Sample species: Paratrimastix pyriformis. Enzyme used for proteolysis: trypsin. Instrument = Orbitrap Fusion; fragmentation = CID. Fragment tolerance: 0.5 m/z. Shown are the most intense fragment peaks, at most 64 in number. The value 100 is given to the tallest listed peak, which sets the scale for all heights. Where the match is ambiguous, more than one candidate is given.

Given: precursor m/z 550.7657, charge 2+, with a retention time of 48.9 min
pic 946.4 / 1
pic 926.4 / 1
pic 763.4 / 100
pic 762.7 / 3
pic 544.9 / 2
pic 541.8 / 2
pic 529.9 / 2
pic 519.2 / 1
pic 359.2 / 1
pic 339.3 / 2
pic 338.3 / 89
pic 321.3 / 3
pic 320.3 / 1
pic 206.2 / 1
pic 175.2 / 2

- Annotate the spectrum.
  b5: 763.4
y2: 338.3
y2-NH3: 321.3
y1: 175.2
b6: 926.4
b1: 359.2

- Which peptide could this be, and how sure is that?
  [+229.1629]-EGMTDYR
Confidence: 90%
Close rivals: none found

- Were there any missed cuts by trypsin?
  Zero missed sites.